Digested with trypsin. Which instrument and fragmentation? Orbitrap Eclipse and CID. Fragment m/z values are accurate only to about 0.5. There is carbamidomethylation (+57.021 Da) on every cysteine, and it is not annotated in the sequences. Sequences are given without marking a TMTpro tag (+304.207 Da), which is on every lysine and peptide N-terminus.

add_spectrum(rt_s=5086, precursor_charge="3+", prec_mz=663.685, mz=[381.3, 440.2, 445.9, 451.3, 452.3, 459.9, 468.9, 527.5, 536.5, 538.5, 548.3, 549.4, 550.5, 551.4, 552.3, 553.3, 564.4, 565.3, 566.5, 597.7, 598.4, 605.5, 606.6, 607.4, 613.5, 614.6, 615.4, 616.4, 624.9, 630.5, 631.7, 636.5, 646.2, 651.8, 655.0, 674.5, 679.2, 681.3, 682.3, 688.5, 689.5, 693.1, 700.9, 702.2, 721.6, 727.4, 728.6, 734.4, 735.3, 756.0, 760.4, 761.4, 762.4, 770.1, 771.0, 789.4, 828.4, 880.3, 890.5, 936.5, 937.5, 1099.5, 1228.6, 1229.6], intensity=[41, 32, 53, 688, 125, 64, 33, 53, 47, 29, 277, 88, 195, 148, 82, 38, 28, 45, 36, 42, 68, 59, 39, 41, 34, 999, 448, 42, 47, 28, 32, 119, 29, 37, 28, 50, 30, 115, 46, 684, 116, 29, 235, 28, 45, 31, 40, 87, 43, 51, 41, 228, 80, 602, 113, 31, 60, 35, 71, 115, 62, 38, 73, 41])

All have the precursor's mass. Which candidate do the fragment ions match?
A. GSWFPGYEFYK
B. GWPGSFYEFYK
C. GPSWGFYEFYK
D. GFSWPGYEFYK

GWPGSFYEFYK, candidate B. Matching the b and y ions to the spectrum gives 11 for A, 14 for B, 11 for C and 10 for D.

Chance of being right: 0.99
Peak assignments: [(614.6, "y2 or b8^2"), (451.3, "y1"), (688.5, "b9^2"), (770.1, "b10^2"), (548.3, "b2"), (761.4, "y3"), (550.5, "b7^2"), (452.3, "y1 iso1"), (936.5, "b6"), (549.4, "b2 iso1"), (762.4, "y3 iso1"), (1228.6, "b8"), (890.5, "y4"), (937.5, "b6 iso1"), (1229.6, "b8 iso1"), (1099.5, "b7"), (468.9, "b6^2"), (789.4, "b5")]